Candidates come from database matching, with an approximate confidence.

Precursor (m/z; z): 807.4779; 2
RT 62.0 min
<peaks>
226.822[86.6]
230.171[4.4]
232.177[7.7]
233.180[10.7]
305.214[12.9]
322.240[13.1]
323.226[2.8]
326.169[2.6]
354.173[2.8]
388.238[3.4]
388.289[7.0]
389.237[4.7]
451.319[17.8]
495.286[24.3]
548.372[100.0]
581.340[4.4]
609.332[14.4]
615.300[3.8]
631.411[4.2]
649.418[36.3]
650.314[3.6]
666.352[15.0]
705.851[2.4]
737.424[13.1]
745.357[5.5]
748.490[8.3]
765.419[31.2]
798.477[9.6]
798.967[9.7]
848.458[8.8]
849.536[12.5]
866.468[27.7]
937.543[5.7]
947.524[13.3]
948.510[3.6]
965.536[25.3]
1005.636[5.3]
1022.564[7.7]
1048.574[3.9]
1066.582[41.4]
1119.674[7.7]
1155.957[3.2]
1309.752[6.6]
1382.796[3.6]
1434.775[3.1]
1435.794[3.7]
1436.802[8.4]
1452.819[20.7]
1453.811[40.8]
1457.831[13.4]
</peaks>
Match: [TMTpro]-W[Trp->Kynurenin]NGVTVTPK[TMTpro] (prob. 0.90)
Chemical formula: C61[13C]14H122N14[15N]4O20 | Theoretical neutral mass: 1612.9434 Da | Cleavages seen: 8 of 8 | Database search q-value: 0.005 | Observed mass: 1612.941 Da | Order not shown by the fragments: none
Assigned peaks: 305.214 -> intact tag, 451.319 -> y1+, 495.286 -> b1+, 548.372 -> y2+, 581.340 -> a2+, 609.332 -> b2+, 631.411 -> y3-H2O+, 649.418 -> y3+, 666.352 -> b3+, 737.424 -> a4+, 748.490 -> y4+, 765.419 -> b4+, 798.477 -> parent-H2O++, 798.967 -> parent-NH3++, 848.458 -> b5-H2O+, 849.536 -> y5+, 866.468 -> b5+, 937.543 -> a6+, 947.524 -> b6-H2O+, 948.510 -> b6-NH3+, 965.536 -> b6+, 1048.574 -> b7-H2O+, 1066.582 -> b7+, 1119.674 -> y8+

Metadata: The peptides come from proteins digested with trypsin. Instrument = Orbitrap Fusion Lumos.